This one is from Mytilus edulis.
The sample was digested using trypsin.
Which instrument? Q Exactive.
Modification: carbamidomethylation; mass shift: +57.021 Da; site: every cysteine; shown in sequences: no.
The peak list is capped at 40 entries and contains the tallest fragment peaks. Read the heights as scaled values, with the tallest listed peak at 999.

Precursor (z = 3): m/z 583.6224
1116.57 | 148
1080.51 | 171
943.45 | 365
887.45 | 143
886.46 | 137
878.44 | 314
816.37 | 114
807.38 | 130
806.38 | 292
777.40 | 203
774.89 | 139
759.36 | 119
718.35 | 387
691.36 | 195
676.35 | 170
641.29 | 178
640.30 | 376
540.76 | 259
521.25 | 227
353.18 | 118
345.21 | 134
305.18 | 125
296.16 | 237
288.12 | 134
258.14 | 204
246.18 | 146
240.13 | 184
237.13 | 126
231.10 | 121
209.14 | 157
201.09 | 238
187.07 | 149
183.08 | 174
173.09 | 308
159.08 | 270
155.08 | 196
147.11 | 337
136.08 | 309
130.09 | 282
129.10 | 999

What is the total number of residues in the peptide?
It contains 17 residues.

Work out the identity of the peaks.
y1 147.11 | y5 521.25 | y7 691.36 | y8 806.38 | y9 943.45 | y10 1080.51 | y10 2+ 540.76 | y12 2+ 640.30 | y14 2+ 718.35 | y15 2+ 774.89 | b2 201.09 | y1-H2O 129.10 | y1-NH3 130.09 | y2-H2O 258.14 | b2-H2O 183.08 | b3-H2O 296.16 | b4-H2O 353.18 | a2 173.09 | internal DA 187.07 | internal TE 231.10

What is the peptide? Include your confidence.
EALGVAQHHDAVSGTEK
Confidence: firm
Probable co-eluting peptide: TGETTEELSAK [z=2] - b2 159.08 | b3 288.12 | y3 305.18 | y6 676.35 | y7 777.40